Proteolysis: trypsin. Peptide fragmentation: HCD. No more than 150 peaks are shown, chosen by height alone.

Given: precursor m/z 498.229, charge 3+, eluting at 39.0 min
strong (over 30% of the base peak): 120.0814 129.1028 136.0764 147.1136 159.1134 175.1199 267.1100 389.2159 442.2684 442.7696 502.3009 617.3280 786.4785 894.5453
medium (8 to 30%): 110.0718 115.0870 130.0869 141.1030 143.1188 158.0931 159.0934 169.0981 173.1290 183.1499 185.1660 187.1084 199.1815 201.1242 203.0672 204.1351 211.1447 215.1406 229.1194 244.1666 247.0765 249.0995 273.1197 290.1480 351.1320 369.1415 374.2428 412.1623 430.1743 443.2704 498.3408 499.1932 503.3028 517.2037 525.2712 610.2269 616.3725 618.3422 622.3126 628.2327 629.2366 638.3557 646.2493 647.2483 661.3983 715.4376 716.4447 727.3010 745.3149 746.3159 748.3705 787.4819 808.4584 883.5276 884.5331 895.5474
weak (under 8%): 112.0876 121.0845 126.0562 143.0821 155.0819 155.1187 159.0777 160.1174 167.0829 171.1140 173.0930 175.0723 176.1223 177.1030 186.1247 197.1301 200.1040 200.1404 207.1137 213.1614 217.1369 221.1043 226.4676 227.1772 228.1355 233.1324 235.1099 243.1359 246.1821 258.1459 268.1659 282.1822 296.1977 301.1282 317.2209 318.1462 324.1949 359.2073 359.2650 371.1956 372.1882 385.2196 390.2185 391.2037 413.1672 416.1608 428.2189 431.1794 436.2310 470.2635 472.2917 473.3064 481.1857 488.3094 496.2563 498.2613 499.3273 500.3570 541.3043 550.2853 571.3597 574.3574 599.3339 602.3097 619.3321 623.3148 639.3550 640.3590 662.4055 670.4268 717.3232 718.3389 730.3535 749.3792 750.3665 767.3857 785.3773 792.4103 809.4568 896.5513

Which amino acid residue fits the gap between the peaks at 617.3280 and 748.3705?
The spacing comes out at 131.0425. That corresponds to methionine (M), residue mass 131.0405.

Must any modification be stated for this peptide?
Modifications to report: none.

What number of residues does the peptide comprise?
It contains 12 residues.

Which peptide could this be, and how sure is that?
* EHYSEVMDIVDR 0.99

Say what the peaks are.
immonium H	110.0718
immonium R-NH3	112.0876
immonium Y	136.0764
y1-NH3	158.0931
y1	175.1199
y1 M+1	176.1223
b2-H2O	249.0995
b2	267.1100
y2-NH3	273.1197
y2	290.1480
y3-NH3	372.1882
y3	389.2159
y3 M+1	390.2185
b3-H2O	412.1623
b3-H2O M+1	413.1672
b3	430.1743
b3 M+1	431.1794
y4	502.3009
y4 M+1	503.3028
b4	517.2037
y5	617.3280
b5-H2O	628.2327
b5-H2O M+1	629.2366
b5	646.2493
b5 M+1	647.2483
a6	717.3232
b6-H2O	727.3010
y6-H2O	730.3535
b6	745.3149
b6 M+1	746.3159
y6	748.3705
y6 M+1	749.3792
Likely interfering peptide: IPAVQELVK [z=2] - y1 147.1136, b2 211.1447, y2 246.1821, b3 282.1822, y3 359.2650, y4 488.3094, y5 616.3725, b6 638.3557, y6 715.4376, y7 786.4785, y8 883.5276